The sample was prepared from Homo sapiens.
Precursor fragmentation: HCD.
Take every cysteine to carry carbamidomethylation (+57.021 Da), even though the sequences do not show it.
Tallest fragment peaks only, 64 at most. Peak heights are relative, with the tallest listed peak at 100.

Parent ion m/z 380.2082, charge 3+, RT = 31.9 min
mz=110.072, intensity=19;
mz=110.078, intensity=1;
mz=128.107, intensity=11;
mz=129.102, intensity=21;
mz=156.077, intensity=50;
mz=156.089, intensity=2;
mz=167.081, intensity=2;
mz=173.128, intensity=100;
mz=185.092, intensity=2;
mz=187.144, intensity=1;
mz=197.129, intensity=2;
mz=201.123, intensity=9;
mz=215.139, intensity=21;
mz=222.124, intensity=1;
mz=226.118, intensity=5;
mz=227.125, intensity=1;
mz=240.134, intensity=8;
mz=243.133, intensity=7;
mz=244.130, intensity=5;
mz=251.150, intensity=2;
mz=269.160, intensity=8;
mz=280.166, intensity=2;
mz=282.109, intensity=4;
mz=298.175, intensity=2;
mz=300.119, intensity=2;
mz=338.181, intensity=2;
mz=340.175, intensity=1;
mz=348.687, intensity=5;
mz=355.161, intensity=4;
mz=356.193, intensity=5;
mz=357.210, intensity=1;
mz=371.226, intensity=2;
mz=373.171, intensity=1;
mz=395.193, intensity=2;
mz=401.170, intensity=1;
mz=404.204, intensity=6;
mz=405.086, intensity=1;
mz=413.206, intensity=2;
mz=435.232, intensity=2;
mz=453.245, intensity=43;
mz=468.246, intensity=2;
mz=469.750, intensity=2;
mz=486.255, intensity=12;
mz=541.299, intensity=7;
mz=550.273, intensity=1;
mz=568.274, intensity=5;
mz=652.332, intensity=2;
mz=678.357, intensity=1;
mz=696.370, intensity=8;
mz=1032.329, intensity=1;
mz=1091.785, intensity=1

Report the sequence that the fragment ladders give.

A neutral mass of 1137.603 Da follows from the precursor at m/z 380.2082 with charge 3+.

y ladder, read from the C-terminal end, beginning with water plus a proton (19.018):
y1 156.077: +137.059 = H
y2 269.160: +113.083 = L/I
y3 356.193: +87.033 = S
y4 453.245: +97.052 = P
y5 568.274: +115.029 = D
y6 696.370: +128.096 = K
Remaining mass between the last y ion and MH+: 442.24 = residues not identified by this step

So far the sequence reads [442.24 Da]KDPSLH, with masses in place of the unread parts. L stands for leucine or isoleucine, which have the same mass.

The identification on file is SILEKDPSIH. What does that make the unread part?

SILE weighs 442.243, for the gap of 442.24.
The peptide's calculated mass is 1137.603 Da.

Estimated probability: 99%
Ion assignments: 110.07 = H immonium, 156.08 = y1, 167.08 = int(PS-H2O), 173.13 = a2, 185.09 = int(PS), 201.12 = b2, 215.14 = int(LE-CO), 227.13 = y4²⁺, 243.13 = int(LE), 244.13 = int(KD), 251.15 = y2-H2O, 269.16 = y2, 280.17 = int(PSI-H2O), 282.11 = int(DPS-H2O), 298.18 = int(PSI), 300.12 = int(DPS), 338.18 = y3-H2O, 340.18 = y6-NH3²⁺, 348.69 = y6²⁺, 355.16 = int(EKD-H2O), 356.19 = y3, 371.23 = int(LEK), 373.17 = int(EKD), 404.20 = y7-H2O²⁺, 413.21 = y7²⁺, 435.23 = y4-H2O, 453.25 = y4, 469.75 = y8²⁺, 486.26 = int(LEKD), 568.27 = y5, 678.36 = y6-H2O, 696.37 = y6